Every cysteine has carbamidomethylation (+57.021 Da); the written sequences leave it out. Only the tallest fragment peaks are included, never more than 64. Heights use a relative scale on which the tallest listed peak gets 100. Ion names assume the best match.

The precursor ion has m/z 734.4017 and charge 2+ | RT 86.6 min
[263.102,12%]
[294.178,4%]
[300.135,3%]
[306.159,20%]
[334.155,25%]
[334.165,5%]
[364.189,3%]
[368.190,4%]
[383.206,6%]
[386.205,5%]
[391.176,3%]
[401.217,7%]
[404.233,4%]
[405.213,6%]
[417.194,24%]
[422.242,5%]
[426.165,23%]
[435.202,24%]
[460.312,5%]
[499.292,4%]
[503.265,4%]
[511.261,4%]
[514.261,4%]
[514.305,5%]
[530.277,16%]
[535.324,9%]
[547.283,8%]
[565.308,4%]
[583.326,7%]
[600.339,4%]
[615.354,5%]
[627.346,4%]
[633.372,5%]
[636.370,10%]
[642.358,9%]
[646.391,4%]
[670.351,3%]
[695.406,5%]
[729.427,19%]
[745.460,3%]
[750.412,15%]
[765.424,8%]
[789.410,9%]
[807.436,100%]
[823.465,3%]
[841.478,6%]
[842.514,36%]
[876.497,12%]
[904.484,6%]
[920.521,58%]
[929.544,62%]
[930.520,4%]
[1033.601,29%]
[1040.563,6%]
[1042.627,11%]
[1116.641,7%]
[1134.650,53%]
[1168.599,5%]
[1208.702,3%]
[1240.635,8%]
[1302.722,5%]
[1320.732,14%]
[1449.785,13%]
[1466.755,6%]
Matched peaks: b2 = 263.102 | int. YIS = 364.189 | int. PVW = 383.206 | b3 = 426.165 | y4 = 460.312 | int. PVWLS = 583.326 | y5 = 646.391 | y6 = 745.460 | y7 = 842.514 | y8 = 929.544 | y9 = 1042.627
Call: FDYISPVWLSIK
Confidence: confident
Chemical formula: C73H106N14O18; Matched intensity: 21%; Cleavages seen: 7 of 11; Precursor neutral mass: 1466.789 Da; Order taken from the database: F1-D2, L9-K12

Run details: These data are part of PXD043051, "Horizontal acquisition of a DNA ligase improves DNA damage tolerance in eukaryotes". Organism: Adineta vaga. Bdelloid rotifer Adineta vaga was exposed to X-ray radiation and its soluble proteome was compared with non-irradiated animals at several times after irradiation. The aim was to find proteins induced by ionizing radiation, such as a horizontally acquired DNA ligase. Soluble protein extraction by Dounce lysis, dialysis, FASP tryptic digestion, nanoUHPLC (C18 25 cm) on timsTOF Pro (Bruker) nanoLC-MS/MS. Recorded for this sample: material: whole animal soluble protein extract. Digestion was done with trypsin. Which instrument? timsTOF Pro.